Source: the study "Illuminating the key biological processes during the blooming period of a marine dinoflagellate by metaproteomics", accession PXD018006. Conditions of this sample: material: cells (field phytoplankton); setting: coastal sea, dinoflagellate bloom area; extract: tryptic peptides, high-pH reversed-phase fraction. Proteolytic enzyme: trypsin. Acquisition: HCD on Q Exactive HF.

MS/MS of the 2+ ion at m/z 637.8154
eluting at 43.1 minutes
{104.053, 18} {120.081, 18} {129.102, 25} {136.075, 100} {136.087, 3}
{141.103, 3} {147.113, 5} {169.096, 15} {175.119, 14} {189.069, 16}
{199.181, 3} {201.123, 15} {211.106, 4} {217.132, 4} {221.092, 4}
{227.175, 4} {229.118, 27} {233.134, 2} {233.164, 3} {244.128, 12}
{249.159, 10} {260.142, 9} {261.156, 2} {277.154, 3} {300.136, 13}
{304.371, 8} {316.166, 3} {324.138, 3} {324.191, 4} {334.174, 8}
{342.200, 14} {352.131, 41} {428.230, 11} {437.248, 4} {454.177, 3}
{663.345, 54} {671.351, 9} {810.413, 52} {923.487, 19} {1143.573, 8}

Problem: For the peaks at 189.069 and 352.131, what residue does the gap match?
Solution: With a residue mass of 163.063, tyrosine (Y) matches the gap of 163.062.

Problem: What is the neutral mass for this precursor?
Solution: (m/z − 1.00728) × 2 = 1273.616 Da.

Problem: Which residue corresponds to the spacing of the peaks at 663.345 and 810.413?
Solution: Spacing 147.068 -> phenylalanine (F), residue mass 147.068.

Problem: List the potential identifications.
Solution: MGYIFPEYVR, probability 99%

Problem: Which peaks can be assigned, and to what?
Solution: 136.08 immonium Y; 663.35 y5; 810.41 y6; 352.13 b3; 923.49 y7; 120.08 immonium F; 104.05 immonium M; 189.07 b2; 175.12 y1; 249.16 internal YI-28; 334.17 internal GYI; 1143.57 y9; 437.25 y3; 221.09 internal GY; 277.15 internal YI; 324.14 a3

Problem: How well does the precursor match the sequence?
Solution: Theoretical m/z = 637.8155, thus error = -0.2 ppm.

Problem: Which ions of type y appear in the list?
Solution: y1, y3, y5, y6, y7 and y9.

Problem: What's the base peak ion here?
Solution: The peak at m/z 136.075 comes from immonium Y, that is, the immonium ion of tyrosine.

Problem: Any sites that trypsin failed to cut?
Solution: Missed sites: 0.